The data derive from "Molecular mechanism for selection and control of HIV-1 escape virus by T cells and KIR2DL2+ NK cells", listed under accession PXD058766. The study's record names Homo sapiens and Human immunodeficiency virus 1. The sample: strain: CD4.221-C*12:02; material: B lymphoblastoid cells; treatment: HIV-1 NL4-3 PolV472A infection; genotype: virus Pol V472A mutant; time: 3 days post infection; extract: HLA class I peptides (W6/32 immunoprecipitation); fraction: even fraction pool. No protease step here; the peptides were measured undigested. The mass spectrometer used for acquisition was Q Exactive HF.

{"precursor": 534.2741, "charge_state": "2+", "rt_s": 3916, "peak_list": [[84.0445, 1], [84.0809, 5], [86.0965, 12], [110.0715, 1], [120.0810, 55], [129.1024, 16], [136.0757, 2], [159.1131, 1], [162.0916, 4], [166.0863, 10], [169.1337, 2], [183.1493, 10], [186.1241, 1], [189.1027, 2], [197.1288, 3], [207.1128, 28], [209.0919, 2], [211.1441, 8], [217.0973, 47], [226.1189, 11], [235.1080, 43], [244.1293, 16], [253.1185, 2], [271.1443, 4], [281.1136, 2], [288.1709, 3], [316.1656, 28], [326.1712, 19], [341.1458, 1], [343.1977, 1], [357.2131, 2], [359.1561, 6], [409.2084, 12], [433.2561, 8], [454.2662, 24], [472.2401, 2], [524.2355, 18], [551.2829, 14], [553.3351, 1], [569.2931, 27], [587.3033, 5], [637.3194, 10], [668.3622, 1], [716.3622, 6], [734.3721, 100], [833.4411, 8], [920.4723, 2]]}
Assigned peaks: 84.0809 -> K-NH3 immonium | 86.0965 -> L/I immonium | 120.0810 -> F immonium | 166.0863 -> y1 | 169.1337 -> VP-CO internal | 183.1493 -> PL-CO internal | 197.1288 -> VP internal | 207.1128 -> a2 | 211.1441 -> PL internal | 217.0973 -> b2-H2O | 235.1080 -> b2 | 244.1293 -> DK internal | 281.1136 -> y2 | 316.1656 -> b3-H2O | 326.1712 -> PLD internal | 357.2131 -> LDK internal | 359.1561 -> DKD internal | 409.2084 -> y3 | 454.2662 -> PLDK internal | 472.2401 -> LDKD internal | 524.2355 -> y4 | 569.2931 -> PLDKD internal | 637.3194 -> y5 | 716.3622 -> y6-H2O | 734.3721 -> y6 | 833.4411 -> y7 | 920.4723 -> y8
Assignment: FSVPLDKDF (high)
Formula: C51H74N10O15
Calculated mass: 1066.5335 Da
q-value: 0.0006
Neutral mass: 1066.534 Da